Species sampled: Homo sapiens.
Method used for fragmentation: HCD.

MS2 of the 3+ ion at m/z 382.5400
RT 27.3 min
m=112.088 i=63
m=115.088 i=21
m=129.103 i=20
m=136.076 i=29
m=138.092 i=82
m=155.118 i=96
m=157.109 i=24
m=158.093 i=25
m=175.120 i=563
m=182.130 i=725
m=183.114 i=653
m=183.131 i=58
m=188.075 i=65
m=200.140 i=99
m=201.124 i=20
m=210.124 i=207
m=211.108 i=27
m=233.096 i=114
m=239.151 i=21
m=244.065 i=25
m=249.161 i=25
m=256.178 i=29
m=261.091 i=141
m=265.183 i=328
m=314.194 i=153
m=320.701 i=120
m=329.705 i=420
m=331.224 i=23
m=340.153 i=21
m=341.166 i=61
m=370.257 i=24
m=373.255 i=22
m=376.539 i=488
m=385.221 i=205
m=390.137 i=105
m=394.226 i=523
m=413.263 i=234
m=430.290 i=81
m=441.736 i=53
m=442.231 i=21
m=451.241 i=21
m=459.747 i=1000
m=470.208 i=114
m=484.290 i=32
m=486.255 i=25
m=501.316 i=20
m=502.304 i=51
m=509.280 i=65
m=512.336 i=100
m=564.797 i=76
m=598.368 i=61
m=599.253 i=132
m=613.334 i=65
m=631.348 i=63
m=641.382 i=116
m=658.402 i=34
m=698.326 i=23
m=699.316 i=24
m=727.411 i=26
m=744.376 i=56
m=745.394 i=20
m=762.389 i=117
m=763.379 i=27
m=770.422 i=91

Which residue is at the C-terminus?
R, that is, arginine.

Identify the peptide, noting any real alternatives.
QVMEEVVRR 90%

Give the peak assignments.
175.120 y1 | 331.224 y2 | 430.290 y3 | 265.183 y4²⁺ | 658.402 y5 | 329.705 y5²⁺ | 394.226 y6²⁺ | 459.747 y7²⁺ | 509.280 y8²⁺ | 486.255 b8²⁺ | 157.109 y1-H2O | 158.093 y1-NH3 | 314.194 y2-NH3 | 413.263 y3-NH3 | 512.336 y4-NH3 | 641.382 y5-NH3 | 320.701 y5-H2O²⁺ | 770.422 y6-NH3 | 385.221 y6-H2O²⁺ | 210.124 b2-H2O | 211.108 b2-NH3 | 341.166 b3-H2O | 470.208 b4-H2O | 599.253 b5-H2O | 698.326 b6-H2O | 200.140 a2 | 376.539 p-H2O³⁺ | 233.096 int. ME-CO | 256.178 int. VR | 261.091 int. ME | 390.137 int. MEE | 484.290 int. EVVR | 112.088 imm(R-NH3)

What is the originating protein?
Beta-glucuronidase (GUSB, P08236), residues 428 to 436.

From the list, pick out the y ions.
y1, y2, y3, y4, y5, y6, y7 and y8.